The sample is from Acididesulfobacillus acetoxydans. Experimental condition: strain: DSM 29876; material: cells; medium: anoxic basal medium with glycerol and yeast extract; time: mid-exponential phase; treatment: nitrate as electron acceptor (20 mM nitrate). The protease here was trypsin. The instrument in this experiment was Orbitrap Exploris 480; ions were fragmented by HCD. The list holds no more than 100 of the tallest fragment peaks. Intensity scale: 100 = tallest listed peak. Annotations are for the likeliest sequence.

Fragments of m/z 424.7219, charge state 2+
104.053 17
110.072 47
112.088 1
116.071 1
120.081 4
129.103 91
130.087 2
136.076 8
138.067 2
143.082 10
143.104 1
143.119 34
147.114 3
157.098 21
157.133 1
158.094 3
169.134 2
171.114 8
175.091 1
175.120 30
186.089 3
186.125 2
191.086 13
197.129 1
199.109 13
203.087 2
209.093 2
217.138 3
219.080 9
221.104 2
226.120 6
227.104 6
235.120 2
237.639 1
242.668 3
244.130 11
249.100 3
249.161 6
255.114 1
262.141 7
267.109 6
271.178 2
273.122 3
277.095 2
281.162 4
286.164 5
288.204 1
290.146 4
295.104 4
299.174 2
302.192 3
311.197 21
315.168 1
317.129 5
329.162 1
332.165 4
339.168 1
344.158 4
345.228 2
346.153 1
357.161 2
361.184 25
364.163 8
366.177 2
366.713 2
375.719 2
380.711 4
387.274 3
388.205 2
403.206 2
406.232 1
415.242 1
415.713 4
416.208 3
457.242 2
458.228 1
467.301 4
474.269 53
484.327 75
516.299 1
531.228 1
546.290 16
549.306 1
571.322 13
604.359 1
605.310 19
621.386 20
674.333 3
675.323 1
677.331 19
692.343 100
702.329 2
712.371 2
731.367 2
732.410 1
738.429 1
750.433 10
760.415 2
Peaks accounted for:
175.120: y1
290.146: y2
361.184: y3
474.269: y4
237.639: y4^2
605.310: y5
692.343: y6
157.098: b2
244.130: b3
158.094: y1-17
273.122: y2-17
344.158: y3-17
457.242: y4-17
674.333: y6-18
675.323: y6-17
226.120: b3-18
357.161: b4-18
129.103: a2
415.713: precursor-18^2
416.208: precursor-17^2
191.086: SM-28 internal
219.080: SM internal
332.165: SMI internal
403.206: SMIA internal
104.053: immonium M
112.088: immonium R-17
Shortlist:
- GVSMIADR, probability 99%
PTMs: none
Chemical formula: C34H61N11O12S
Mass error: +8.3 ppm
Matched intensity: 50%
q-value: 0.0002
From protein: Elongation factor G (fusA, A0A8S0W1Y7)
Neutral mass: 847.429 Da